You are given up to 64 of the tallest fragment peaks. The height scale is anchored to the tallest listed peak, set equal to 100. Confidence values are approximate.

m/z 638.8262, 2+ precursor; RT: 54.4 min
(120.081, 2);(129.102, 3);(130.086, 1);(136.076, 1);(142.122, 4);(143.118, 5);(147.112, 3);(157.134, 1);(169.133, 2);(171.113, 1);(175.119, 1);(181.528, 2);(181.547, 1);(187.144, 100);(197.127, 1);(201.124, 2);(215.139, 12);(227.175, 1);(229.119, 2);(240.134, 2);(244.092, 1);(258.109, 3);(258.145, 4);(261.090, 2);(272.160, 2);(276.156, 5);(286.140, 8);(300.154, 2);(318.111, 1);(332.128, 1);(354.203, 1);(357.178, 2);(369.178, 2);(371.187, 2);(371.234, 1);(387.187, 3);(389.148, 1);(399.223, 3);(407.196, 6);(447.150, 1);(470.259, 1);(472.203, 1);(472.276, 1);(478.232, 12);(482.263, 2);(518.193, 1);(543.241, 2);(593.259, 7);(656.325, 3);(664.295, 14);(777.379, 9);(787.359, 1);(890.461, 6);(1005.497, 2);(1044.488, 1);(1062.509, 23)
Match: TIGDLIADAMEK
Reliability: confident, 99%
Mods: none
Calculated mass: 1275.6381 Da
Matched intensity: 87%
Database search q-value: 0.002
Protein match: Chaperonin GroEL (groEL, A0A564ZLJ9)
Residues: 157-168
Order not fixed by the main ion series: T1-I2
Assignments:
(120.081, 2) <unassigned>;(129.102, 3) <y1-H2O>;(130.086, 1) <y1-NH3>;(136.076, 1) <unassigned>;(142.122, 4) <unassigned>;(143.118, 5) <IG-CO internal>;(147.112, 3) <y1>;(157.134, 1) <unassigned>;(169.133, 2) <unassigned>;(171.113, 1) <IG internal>;(175.119, 1) <unassigned>;(181.528, 2) <unassigned>;(181.547, 1) <unassigned>;(187.144, 100) <a2>;(197.127, 1) <b2-H2O>;(201.124, 2) <DL-CO internal>;(215.139, 12) <b2>;(227.175, 1) <LI internal>;(229.119, 2) <DL internal>;(240.134, 2) <unassigned>;(244.092, 1) <unassigned>;(258.109, 3) <ADA internal>;(258.145, 4) <y2-H2O>;(261.090, 2) <ME internal>;(272.160, 2) <b3>;(276.156, 5) <y2>;(286.140, 8) <IGD internal>;(300.154, 2) <IAD internal>;(318.111, 1) <DAM internal>;(332.128, 1) <AME internal>;(354.203, 1) <unassigned>;(357.178, 2) <unassigned>;(369.178, 2) <b4-H2O>;(371.187, 2) <unassigned>;(371.234, 1) <unassigned>;(387.187, 3) <b4>;(389.148, 1) <ADAM internal>;(399.223, 3) <IGDL internal>;(407.196, 6) <y3>;(447.150, 1) <DAME internal>;(470.259, 1) <unassigned>;(472.203, 1) <unassigned>;(472.276, 1) <unassigned>;(478.232, 12) <y4>;(482.263, 2) <b5-H2O>;(518.193, 1) <unassigned>;(543.241, 2) <unassigned>;(593.259, 7) <y5>;(656.325, 3) <unassigned>;(664.295, 14) <y6>;(777.379, 9) <y7>;(787.359, 1) <unassigned>;(890.461, 6) <y8>;(1005.497, 2) <y9>;(1044.488, 1) <unassigned>;(1062.509, 23) <y10>

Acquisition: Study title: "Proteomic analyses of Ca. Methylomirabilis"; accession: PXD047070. The biological source of the sample is Methylomirabilis (SeqCode). Sample conditions: treatment: methane-dependent complete denitrification; method: LC-MS/MS data-dependent acquisition. The digestion used trypsin. The method of fragmentation was HCD.